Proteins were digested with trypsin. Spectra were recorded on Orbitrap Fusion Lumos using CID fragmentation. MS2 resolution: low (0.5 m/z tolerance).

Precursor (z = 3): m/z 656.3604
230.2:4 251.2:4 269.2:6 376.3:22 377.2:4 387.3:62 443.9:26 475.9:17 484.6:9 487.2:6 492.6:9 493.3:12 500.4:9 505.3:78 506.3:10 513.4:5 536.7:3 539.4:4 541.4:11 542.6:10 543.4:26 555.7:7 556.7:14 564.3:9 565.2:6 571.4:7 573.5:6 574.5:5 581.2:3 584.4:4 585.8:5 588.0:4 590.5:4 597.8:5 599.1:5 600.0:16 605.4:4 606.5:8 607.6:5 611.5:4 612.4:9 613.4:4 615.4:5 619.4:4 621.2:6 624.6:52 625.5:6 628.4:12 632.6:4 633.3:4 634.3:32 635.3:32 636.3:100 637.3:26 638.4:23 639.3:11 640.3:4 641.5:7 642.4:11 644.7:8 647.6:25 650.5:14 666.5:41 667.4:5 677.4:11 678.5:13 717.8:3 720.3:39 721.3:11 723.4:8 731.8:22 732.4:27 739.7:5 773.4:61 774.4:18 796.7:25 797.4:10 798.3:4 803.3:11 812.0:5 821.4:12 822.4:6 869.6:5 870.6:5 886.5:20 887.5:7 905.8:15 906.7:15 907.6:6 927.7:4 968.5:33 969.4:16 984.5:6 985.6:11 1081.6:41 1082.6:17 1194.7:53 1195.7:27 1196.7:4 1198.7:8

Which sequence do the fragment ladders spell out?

Precursor m/z 656.3604, charge 3+, neutral mass 1966.059 Da.

y fragments, read from the C-terminus, starting with one water and one proton (19.018):
y1 376.3: +357.3 = K(+229.16)
y2 505.3: +129.0 = E
y3 636.3: +131.0 = M
y4 773.4: +137.1 = H
y5 886.5: +113.1 = L/I
MH+ - last y ion: 1080.6 = an open gap

b ladder, read from the N-terminal end, beginning with a proton (1.007):
b 605.4: +604.4 = an open gap
b 720.3: +114.9 = D
b 821.4: +101.1 = T
b 968.5: +147.1 = F
b 1081.6: +113.1 = L/I
b 1194.7: +113.1 = L/I

Together the steps give [gap 604.4]DTFLLHMEK[TMT6plex], with each open stretch written as its mass. L = Leu or Ile.

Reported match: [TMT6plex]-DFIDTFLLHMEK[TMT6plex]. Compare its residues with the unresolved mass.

The gap of 604.4 is [TMT6plex]-DFI, calculated 604.342.
Total: 1966.064 Da calculated, 1966.059 Da from the precursor.

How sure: very high
Assigned peaks: y1 +K[TMT6plex] at 376.3, y2 +E at 505.3, y3 +M at 636.3, y4 +H at 773.4, y4++ at 387.3, y5 +L at 886.5, y5++ at 443.9, y6++ +L at 500.4, y8++ +TF at 624.6, y11++ +FID at 812.0, b3 +[TMT6plex]-DFI at 605.4, b4 +D at 720.3, b5 +T at 821.4, b6 +F at 968.5, b6++ at 484.6, b7 +L at 1081.6, b7++ at 541.4, b8 +L at 1194.7, b8++ at 597.8, b9++ +H at 666.5, b10++ +M at 731.8, b11++ +E at 796.7, b6-H2O++ at 475.9, precursor-H2O+++ at 650.5, y1 13C at 377.2, y2 13C at 506.3, y3 13C at 637.3, b4 13C at 721.3, y4 13C at 774.4, b5 13C at 822.4, y5 13C at 887.5, b6 13C at 969.4, b7 13C at 1082.6, b8 13C at 1195.7